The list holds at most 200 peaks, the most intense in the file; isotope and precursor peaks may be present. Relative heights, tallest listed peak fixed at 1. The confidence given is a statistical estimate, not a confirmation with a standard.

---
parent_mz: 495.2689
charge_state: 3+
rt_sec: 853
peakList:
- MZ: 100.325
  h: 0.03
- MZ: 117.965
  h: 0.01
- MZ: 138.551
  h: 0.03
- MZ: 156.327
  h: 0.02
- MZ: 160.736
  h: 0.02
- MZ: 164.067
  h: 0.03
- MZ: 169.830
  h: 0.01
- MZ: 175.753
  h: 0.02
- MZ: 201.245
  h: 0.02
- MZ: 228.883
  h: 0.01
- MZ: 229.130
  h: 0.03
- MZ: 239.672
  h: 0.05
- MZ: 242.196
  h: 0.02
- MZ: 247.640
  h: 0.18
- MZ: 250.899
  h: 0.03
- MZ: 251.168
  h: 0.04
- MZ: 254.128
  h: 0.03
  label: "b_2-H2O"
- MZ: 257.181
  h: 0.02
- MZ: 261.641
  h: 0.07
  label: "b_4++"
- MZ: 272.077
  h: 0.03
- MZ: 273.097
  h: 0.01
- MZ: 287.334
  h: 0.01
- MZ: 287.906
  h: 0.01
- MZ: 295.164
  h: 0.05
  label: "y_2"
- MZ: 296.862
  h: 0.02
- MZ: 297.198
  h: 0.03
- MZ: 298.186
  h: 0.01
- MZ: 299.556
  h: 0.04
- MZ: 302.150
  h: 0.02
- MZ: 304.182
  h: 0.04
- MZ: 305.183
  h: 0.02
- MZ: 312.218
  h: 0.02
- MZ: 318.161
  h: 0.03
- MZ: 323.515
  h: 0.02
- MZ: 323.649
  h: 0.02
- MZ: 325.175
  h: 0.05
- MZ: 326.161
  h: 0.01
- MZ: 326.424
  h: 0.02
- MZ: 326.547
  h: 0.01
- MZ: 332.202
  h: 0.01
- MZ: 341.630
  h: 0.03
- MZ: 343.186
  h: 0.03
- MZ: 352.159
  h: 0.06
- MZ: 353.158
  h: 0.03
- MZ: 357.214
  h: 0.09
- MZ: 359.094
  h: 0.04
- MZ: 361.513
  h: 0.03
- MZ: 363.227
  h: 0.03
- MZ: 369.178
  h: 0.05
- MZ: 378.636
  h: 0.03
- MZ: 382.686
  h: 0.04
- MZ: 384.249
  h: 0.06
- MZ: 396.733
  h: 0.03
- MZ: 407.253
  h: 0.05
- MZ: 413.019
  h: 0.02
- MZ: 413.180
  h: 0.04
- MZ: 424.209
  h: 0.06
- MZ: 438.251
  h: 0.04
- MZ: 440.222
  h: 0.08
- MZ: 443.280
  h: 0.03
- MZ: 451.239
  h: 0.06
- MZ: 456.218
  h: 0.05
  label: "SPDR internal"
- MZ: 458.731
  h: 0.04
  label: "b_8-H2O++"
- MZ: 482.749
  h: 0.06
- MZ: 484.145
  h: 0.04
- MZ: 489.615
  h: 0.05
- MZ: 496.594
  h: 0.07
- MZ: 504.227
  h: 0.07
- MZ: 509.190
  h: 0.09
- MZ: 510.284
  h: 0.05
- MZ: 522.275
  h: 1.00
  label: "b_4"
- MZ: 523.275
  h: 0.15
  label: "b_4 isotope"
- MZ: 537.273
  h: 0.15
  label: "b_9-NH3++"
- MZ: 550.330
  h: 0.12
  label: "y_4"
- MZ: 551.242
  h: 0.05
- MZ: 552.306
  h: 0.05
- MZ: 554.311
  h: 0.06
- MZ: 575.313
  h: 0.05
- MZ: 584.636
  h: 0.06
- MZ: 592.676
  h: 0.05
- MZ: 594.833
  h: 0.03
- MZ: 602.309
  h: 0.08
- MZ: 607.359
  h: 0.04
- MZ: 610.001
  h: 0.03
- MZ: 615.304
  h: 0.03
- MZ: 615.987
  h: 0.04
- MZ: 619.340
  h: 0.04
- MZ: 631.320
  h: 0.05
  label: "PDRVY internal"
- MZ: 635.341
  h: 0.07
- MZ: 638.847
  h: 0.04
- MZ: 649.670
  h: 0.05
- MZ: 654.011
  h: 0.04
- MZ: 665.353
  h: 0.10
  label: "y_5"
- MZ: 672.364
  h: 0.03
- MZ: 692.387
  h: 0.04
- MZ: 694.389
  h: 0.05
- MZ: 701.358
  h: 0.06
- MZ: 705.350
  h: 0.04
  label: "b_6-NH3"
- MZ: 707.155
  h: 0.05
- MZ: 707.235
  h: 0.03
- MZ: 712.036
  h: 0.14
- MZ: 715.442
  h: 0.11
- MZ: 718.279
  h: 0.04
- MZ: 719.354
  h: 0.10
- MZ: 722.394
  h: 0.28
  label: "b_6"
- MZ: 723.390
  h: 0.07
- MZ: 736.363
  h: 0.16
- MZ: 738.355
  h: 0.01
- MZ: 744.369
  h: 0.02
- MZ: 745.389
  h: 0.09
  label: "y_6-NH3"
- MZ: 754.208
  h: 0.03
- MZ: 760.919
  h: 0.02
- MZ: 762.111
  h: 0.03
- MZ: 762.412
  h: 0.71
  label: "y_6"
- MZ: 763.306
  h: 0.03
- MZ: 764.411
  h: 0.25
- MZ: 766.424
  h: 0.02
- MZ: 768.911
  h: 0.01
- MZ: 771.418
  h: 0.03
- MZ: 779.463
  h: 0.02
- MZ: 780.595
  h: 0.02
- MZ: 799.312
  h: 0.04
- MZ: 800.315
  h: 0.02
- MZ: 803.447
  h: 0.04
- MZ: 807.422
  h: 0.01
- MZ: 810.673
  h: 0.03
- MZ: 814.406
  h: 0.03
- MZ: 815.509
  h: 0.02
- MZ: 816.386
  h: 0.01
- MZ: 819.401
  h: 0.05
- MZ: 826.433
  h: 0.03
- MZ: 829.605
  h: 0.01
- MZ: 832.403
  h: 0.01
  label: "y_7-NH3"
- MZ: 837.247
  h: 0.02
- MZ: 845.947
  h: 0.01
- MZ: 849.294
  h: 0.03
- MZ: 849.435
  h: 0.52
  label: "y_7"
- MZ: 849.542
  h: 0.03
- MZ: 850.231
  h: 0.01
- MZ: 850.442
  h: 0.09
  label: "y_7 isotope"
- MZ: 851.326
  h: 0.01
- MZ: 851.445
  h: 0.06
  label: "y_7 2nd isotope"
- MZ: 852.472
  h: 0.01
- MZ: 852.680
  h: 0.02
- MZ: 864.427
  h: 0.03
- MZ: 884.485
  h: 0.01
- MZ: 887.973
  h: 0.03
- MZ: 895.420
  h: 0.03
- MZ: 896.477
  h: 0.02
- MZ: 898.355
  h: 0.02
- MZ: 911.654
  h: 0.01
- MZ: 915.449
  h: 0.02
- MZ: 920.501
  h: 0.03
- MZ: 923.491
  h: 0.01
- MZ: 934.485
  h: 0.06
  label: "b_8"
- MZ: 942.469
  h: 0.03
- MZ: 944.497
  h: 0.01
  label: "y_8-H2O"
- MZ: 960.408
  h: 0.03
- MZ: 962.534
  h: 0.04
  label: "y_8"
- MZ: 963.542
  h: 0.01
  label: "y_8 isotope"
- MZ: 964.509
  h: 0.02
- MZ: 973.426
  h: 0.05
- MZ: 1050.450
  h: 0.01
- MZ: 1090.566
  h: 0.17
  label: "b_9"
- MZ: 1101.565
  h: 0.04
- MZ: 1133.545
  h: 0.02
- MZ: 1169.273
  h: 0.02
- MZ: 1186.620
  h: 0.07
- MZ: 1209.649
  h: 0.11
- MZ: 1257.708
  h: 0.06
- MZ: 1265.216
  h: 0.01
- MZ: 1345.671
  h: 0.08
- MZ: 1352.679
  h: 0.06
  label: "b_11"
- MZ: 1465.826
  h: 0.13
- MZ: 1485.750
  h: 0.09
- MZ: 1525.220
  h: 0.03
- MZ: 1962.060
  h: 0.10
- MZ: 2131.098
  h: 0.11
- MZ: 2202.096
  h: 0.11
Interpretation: DRLHISPDRVYI
P(correct): 0.99
PTMs: none | Elemental formula: C66H106N20O19 | Calculated monoisotopic mass: 1482.7943 Da | Error: -6.4 ppm | Intensity explained: 39% | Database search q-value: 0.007 | Species: Mus musculus

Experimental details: The sample under study is from Mus musculus. The peptides were measured without protease digestion. Measurements were performed with timsTOF Pro as the instrument.